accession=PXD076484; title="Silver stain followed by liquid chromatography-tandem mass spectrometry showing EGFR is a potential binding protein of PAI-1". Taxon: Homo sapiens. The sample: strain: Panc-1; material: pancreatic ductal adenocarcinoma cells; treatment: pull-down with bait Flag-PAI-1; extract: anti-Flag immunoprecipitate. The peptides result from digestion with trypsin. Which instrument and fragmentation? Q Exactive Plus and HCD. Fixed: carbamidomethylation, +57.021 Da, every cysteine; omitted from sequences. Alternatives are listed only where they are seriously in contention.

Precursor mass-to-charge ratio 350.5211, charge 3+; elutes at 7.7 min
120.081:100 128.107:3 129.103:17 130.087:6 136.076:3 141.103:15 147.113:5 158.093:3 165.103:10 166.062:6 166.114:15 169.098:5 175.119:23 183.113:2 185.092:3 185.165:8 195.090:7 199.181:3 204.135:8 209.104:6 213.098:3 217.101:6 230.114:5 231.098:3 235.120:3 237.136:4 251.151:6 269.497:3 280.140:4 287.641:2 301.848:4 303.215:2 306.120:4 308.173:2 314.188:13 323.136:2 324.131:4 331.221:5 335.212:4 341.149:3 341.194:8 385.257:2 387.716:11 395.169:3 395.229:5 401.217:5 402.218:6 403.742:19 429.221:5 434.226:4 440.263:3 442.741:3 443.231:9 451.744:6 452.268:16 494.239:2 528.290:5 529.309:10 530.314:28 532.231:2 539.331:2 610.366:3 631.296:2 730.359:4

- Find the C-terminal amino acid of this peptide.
  Arginine, i.e. R.

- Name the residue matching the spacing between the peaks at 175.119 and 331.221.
  The two peaks differ by 156.102; this matches arginine (R), residue mass 156.101.

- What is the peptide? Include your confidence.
  FQTQVDRR
Posterior probability: 0.95

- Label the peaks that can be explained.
  175.12 y1, 331.22 y2, 166.11 y2 2+, 387.72 y6 2+, 451.74 y7 2+, 158.09 y1-NH3, 429.22 y3-NH3, 528.29 y4-NH3, 442.74 y7-H2O 2+, 443.23 y7-NH3 2+, 230.11 internal QT, 120.08 imm F

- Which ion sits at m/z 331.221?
  At m/z 331.221: y2, corresponding to the last 2 residues (RR), charge 1+.